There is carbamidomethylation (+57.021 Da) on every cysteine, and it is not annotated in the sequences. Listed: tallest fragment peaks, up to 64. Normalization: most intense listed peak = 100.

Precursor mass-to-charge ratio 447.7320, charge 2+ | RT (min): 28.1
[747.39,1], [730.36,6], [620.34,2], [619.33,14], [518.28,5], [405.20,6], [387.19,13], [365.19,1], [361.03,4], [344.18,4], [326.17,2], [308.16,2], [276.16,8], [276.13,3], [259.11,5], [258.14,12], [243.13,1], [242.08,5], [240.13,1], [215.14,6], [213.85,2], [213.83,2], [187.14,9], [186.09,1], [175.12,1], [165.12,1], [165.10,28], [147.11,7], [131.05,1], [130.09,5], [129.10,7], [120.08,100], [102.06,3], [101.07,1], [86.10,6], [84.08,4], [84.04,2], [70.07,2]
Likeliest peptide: FQTIEEK, secure
Modifications: none
Molecular formula: C40H63N9O14
Monoisotopic mass: 893.4494 Da
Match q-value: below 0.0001
Organism: Dreissena polymorpha
Observed mass: 893.449 Da
Fragment matches: 120.08 Imm-F | 619.33 y5 | 387.19 y3-H2O | 258.14 y2-H2O | 187.14 int(TI-CO) | 276.16 y2 | 129.10 y1-H2O | 147.11 y1 | 86.10 Imm-L/I | 405.20 y3 | 215.14 int(TI) | 730.36 y6-NH3 | 518.28 y4 | 130.09 y1-NH3 | 259.11 b2-NH3 | 84.08 Imm-K-NH3 | 344.18 int(TIE) | 276.13 b2 | 102.06 Imm-E | 84.04 Imm-E-H2O | 326.17 int(TIE-H2O) | 365.19 y6-H2O^2 | 101.07 Imm-Q | 243.13 int(IE) | 747.39 y6

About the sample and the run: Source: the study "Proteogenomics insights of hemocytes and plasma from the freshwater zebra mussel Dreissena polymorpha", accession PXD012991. Sampled organism(s): Dreissena polymorpha. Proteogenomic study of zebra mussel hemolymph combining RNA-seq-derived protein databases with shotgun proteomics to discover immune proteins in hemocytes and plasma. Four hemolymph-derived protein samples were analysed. Peptides were generated by digestion with trypsin. Run on Q Exactive.